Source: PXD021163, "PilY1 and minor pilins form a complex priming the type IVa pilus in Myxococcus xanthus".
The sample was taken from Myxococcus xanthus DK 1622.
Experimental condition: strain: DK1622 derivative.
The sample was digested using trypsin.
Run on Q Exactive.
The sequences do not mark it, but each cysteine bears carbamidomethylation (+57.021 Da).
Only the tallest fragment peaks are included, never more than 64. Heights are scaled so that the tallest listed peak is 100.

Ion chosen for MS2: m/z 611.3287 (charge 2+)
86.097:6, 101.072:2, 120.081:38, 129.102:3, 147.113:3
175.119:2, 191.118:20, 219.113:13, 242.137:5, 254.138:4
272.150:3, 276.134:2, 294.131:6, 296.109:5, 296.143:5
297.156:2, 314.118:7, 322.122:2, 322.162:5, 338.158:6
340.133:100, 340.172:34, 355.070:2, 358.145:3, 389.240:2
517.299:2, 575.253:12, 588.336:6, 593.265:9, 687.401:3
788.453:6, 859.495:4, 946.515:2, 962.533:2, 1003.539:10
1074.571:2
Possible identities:
#1 FAGSATVAQLEK, very high
Chemical formula: C54H88N14O18 | Calculated monoisotopic mass: 1220.6401 Da | Precursor error: +2.2 ppm | Protein: Tetratricopeptide repeat protein (MXAN_6891, Q1CX67) | Location: 129-140 | Organism: Myxococcus xanthus | Precursor neutral mass: 1220.643 Da | Residues whose order the peaks leave open: none
What each peak is:
86.097:6 = Imm-L/I, 101.072:2 = Imm-Q, 120.081:38 = Imm-F, 129.102:3 = y1-H2O, 147.113:3 = y1
175.119:2 = ?, 191.118:20 = a2, 219.113:13 = b2, 242.137:5 = ?, 254.138:4 = ?
272.150:3 = ?, 276.134:2 = b3, 294.131:6 = ?, 296.109:5 = ?, 296.143:5 = ?
297.156:2 = ?, 314.118:7 = ?, 322.122:2 = ?, 322.162:5 = ?, 338.158:6 = ?
340.133:100 = ?, 340.172:34 = ?, 355.070:2 = ?, 358.145:3 = ?, 389.240:2 = y3
517.299:2 = y4, 575.253:12 = ?, 588.336:6 = y5, 593.265:9 = ?, 687.401:3 = y6
788.453:6 = y7, 859.495:4 = y8, 946.515:2 = b10, 962.533:2 = ?, 1003.539:10 = y10
1074.571:2 = y11